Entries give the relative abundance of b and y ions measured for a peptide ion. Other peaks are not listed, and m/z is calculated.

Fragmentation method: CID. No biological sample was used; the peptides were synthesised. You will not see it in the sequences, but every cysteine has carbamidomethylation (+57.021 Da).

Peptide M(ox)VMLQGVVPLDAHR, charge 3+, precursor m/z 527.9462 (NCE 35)
175.1190 (3) <y_1>
192.1111 (1) <y_3(2+)>
247.1111 (5) <b_2>
249.6246 (1) <y_4(2+)>
306.1666 (1) <y_5(2+)>
312.1779 (2) <y_2>
354.6930 (98) <y_6(2+)>
378.1516 (10) <b_3>
383.2150 (5) <y_3>
404.2272 (21) <y_7(2+)>
453.7614 (2) <y_8(2+)>
482.2722 (20) <y_9(2+)>
491.2356 (13) <b_4>
498.2419 (18) <y_4>
546.3015 (10) <y_10(2+)>
602.8435 (36) <y_11(2+)>
611.3260 (9) <y_5>
619.2942 (6) <b_5>
676.3157 (80) <b_6>
704.3598 (1) <b_13(2+)>
708.3787 (100) <y_6>
717.8979 (2) <y_13(2+)>
775.3841 (33) <b_7>
807.4471 (9) <y_7>
874.4525 (14) <b_8>
906.5156 (1) <y_8>
963.5370 (2) <y_9>
971.5052 (1) <b_9>
1084.5894 (1) <b_10>
1091.5956 (1) <y_10>
1199.6163 (1) <b_11>
1204.6797 (1) <y_11>
1270.6534 (1) <b_12>

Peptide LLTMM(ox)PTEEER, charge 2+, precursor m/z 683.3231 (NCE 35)
227.1754 (4) <b_2>
304.1616 (4) <y_2>
328.2231 (10) <b_3>
332.1508 (1) <y_5(2+)>
433.2041 (5) <y_3>
454.1949 (14) <y_7(2+)>
459.2636 (3) <b_4>
519.7151 (6) <y_8(2+)>
562.2467 (6) <y_4>
570.2390 (65) <y_9(2+)>
606.2990 (22) <b_5>
626.7811 (8) <y_10(2+)>
663.2944 (4) <y_5>
703.3517 (1) <b_6>
760.3472 (100) <y_6>
804.3994 (1) <b_7>
907.3826 (47) <y_7>
933.4420 (2) <b_8>
1038.4231 (13) <y_8>
1062.4846 (2) <b_9>
1139.4707 (21) <y_9>
1191.5272 (2) <b_10>
1252.5548 (1) <y_10>

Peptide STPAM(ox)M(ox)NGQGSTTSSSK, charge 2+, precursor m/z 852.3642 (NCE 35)
286.1397 (1) <b_3>
321.1768 (1) <y_3>
357.1768 (1) <b_4>
377.6825 (1) <y_8(2+)>
408.2089 (2) <y_4>
504.2122 (1) <b_5>
509.2566 (2) <y_5>
610.3043 (2) <y_6>
651.2477 (1) <b_6>
674.2794 (2) <y_13(2+)>
697.3363 (1) <y_7>
709.7980 (1) <y_14(2+)>
754.3577 (5) <y_8>
758.3243 (100) <y_15(2+)>
765.2906 (1) <b_7>
808.8481 (1) <y_16(2+)>
822.3121 (1) <b_8>
882.4163 (1) <y_9>
939.4378 (3) <y_10>
950.3706 (1) <b_9>
1007.3921 (1) <b_10>
1053.4807 (1) <y_11>
1094.4241 (1) <b_11>
1195.4718 (1) <b_12>
1200.5161 (2) <y_12>
1296.5195 (1) <b_13>
1347.5515 (1) <y_13>
1383.5515 (1) <b_14>
1418.5886 (1) <y_14>
1470.5835 (1) <b_15>
1515.6414 (1) <y_15>
1557.6156 (1) <b_16>

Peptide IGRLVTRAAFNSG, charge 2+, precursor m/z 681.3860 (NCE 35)
277.1143 (5) <y_3>
320.7107 (1) <b_6(2+)>
327.2139 (41) <b_3>
398.7612 (23) <b_7(2+)>
412.2065 (17) <y_8(2+)>
424.1827 (8) <y_4>
434.2798 (11) <b_8(2+)>
440.2980 (15) <b_4>
461.7407 (14) <y_9(2+)>
469.7983 (13) <b_9(2+)>
495.2198 (8) <y_5>
518.2827 (5) <y_10(2+)>
539.3664 (19) <b_5>
543.3326 (27) <b_10(2+)>
566.2569 (13) <y_6>
596.3333 (24) <y_11(2+)>
600.3540 (60) <b_11(2+)>
624.8440 (22) <y_12(2+)>
640.4141 (10) <b_6>
643.8701 (80) <b_12(2+)>
722.3580 (16) <y_7>
796.5152 (9) <b_7>
823.4057 (47) <y_8>
867.5523 (3) <b_8>
922.4741 (85) <y_9>
938.5894 (4) <b_9>
1035.5582 (100) <y_10>
1085.6578 (6) <b_10>
1191.6593 (1) <y_11>
1199.7008 (2) <b_11>
1248.6808 (1) <y_12>

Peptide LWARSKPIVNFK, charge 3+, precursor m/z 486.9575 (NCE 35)
147.1128 (3) <y_1>
147.5943 (3) <y_2(2+)>
204.6157 (1) <y_3(2+)>
254.1499 (1) <y_4(2+)>
264.1581 (1) <b_4(2+)>
294.1812 (5) <y_2>
300.1707 (19) <b_2>
307.6741 (1) <b_5(2+)>
359.2183 (84) <y_6(2+)>
371.2078 (2) <b_3>
371.7216 (17) <b_6(2+)>
408.2242 (13) <y_3>
420.2480 (9) <b_7(2+)>
423.2658 (2) <y_7(2+)>
466.7818 (5) <y_8(2+)>
476.7900 (13) <b_8(2+)>
507.2926 (30) <y_4>
526.3242 (3) <b_9(2+)>
527.3089 (5) <b_4>
544.8324 (4) <y_9(2+)>
580.3510 (100) <y_10(2+)>
583.3456 (5) <b_10(2+)>
614.3409 (6) <b_5>
620.3766 (19) <y_5>
656.8799 (12) <b_11(2+)>
673.3906 (61) <y_11(2+)>
717.4294 (60) <y_6>
742.4359 (55) <b_6>
839.4886 (2) <b_7>
845.5244 (1) <y_7>
932.5564 (1) <y_8>
952.5727 (1) <b_8>
1051.6411 (1) <b_9>
1088.6575 (1) <y_9>
1159.6946 (1) <y_10>

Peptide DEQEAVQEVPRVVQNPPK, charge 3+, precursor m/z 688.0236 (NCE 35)
228.1343 (4) <y_4(2+)>
244.1656 (8) <y_2>
245.0768 (15) <b_2>
292.1635 (1) <y_5(2+)>
341.2183 (13) <y_3>
373.1354 (12) <b_3>
391.2320 (2) <y_7(2+)>
455.2613 (4) <y_4>
469.2825 (7) <y_8(2+)>
502.1780 (22) <b_4>
517.8089 (69) <y_9(2+)>
567.3431 (28) <y_10(2+)>
573.2151 (33) <b_5>
583.3198 (27) <y_5>
631.8644 (53) <y_11(2+)>
641.3071 (6) <b_11(2+)>
672.2835 (56) <b_6>
682.3882 (29) <y_6>
740.3755 (2) <b_13(2+)>
745.4279 (100) <y_13(2+)>
780.9465 (81) <y_14(2+)>
781.4567 (81) <y_7>
800.3421 (12) <b_7>
804.4048 (3) <b_14(2+)>
909.9527 (70) <b_16(2+)>
929.3847 (12) <b_8>
937.5578 (3) <y_8>
958.4791 (13) <b_17(2+)>
1028.4531 (21) <b_9>
1034.6106 (8) <y_9>
1125.5059 (3) <b_10>
1133.6790 (2) <y_10>
1281.6069 (2) <b_11>
1479.7438 (1) <b_13>

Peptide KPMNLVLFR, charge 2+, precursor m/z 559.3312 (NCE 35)
175.1190 (4) <y_1>
226.1550 (9) <b_2>
292.6649 (1) <b_5(2+)>
322.1874 (10) <y_2>
324.2156 (1) <y_5(2+)>
357.1955 (1) <b_3>
381.2371 (1) <y_6(2+)>
435.2714 (16) <y_3>
446.7573 (2) <y_7(2+)>
471.2384 (2) <b_4>
472.2753 (1) <b_8(2+)>
495.2837 (86) <y_8(2+)>
534.3398 (23) <y_4>
584.3225 (5) <b_5>
647.4239 (12) <y_5>
683.3909 (7) <b_6>
761.4669 (42) <y_6>
796.4750 (6) <b_7>
892.5073 (47) <y_7>
943.5434 (9) <b_8>
989.5601 (100) <y_8>